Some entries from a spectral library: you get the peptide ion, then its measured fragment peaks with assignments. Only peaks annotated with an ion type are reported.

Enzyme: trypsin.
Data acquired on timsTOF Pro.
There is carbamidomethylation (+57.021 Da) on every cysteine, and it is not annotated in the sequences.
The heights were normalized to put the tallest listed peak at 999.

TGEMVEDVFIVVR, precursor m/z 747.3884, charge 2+
288.115 142 b3
373.254 79 y3
401.148 55 b4-H2O
419.157 216 b4
490.231 175 a5
518.224 115 b5
633.403 321 y5
732.474 197 y6
762.294 41 b7
847.498 580 y7
861.362 41 b8
976.543 999 y8
1075.608 467 y9
1206.656 119 y10
Conf.: high

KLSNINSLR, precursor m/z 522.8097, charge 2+
224.173 16 b2-H2O
228.131 22 internal NI
242.181 11 b2
288.198 20 y2
297.152 16 internal LSN-H2O
315.165 28 internal LSN
342.175 13 internal NIN
358.209 11 y3-NH3
375.233 39 y3
426.232 15 b4-NH3
429.204 15 internal SNIN
472.250 39 y4-NH3
489.275 152 y4
602.359 91 y5
699.379 27 y6-NH3
716.399 131 y6
785.413 113 y7-H2O
803.434 999 y7
898.503 30 y8-H2O
899.495 57 y8-NH3
916.518 509 y8
1044.616 98 parent
Conf.: high

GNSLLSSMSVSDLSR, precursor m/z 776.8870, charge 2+
242.076 29 b3-NH3
354.179 76 b4-H2O
355.159 52 b4-NH3
372.187 89 b4
375.234 111 y3
457.274 91 a5
468.244 63 b5-NH3
485.267 102 b5
490.262 58 y4
555.275 29 b6-NH3
572.300 82 b6
577.292 250 y5
642.307 40 b7-NH3
659.333 27 b7
676.360 154 y6
763.393 514 y7
859.397 29 b9-H2O
894.432 345 y8
963.450 38 y9-H2O
981.462 318 y9
1050.490 74 y10-H2O
1068.495 999 y10
1181.581 357 y11
Conf.: high

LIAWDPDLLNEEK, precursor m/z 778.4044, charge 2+
227.172 97 b2
298.210 196 b3
387.188 32 y3-H2O
519.244 50 y4
599.314 89 b5
621.292 64 y10-NH3++
632.328 168 y5
682.342 87 internal PDLLNE
721.861 52 y12++
745.408 163 y6
811.385 49 b7
842.412 36 y7-H2O
843.413 78 y7-NH3
860.432 38 y7
957.486 999 y8
1072.516 396 y9
1258.594 82 y10
1259.601 97 y10 13C
1329.624 155 y11
Conf.: high